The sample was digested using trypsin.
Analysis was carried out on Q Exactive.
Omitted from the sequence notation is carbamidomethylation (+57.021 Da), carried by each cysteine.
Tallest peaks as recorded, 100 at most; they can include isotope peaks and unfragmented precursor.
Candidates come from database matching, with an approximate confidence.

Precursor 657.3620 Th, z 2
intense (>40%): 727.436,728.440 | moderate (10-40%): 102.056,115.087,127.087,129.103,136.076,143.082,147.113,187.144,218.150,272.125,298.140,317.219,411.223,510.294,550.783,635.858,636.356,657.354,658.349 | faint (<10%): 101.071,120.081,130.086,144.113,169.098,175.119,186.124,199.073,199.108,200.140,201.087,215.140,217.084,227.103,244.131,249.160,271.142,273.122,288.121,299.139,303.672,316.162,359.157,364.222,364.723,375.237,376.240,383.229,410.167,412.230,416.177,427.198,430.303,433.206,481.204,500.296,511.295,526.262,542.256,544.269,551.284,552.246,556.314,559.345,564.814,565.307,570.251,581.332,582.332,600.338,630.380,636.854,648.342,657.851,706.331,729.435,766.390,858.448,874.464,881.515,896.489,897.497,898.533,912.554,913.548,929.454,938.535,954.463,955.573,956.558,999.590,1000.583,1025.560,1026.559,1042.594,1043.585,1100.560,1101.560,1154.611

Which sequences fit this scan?
1. AAESGK(carb)PAEIVAK	90%

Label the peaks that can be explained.
  102.056 Imm-E
  115.087 a2
  129.103 y1-H2O
  130.086 y1-NH3
  143.082 b2
  147.113 y1
  169.098 int(PA)
  199.073 int(ES-H2O)
  200.140 y2-H2O
  201.087 int(AE)
  217.084 int(ES)
  218.150 y2
  244.131 a3
  272.125 b3
  288.121 int(AES)
  298.140 int(PAE)
  316.162 int(SGK(carb))
  317.219 y3
  359.157 b4
  364.222 y7 2+
  364.723 y7 2+ M+1
  411.223 int(PAEI)
  412.230 int(PAEI) M+1
  416.177 b5
  430.303 y4
  510.294 int(PAEIV)
  511.295 int(PAEIV) M+1
  559.345 y5
  570.251 b6-NH3
  581.332 int(PAEIVA)
  582.332 int(PAEIVA) M+1
  630.380 y6
  657.354 precursor 2+
  657.851 precursor 2+ M+1
  727.436 y7
  728.440 y7 M+1
  881.515 y8-NH3
  898.533 y8
  938.535 y9-NH3
  1025.560 y10-NH3
  1026.559 y10-NH3 M+1
  1042.594 y10
  1154.611 y11-NH3

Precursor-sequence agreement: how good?
Using the theoretical m/z of 657.3566, one obtains an error of +8.2 ppm.

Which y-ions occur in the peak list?
y1, y2, y3, y4, y5, y6, y7, y8 and y10.

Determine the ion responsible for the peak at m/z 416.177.
The peak at m/z 416.177 belongs to b5, i.e. the first 5 residues (AAESG), charge 1+.

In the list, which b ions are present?
b2, b3, b4 and b5.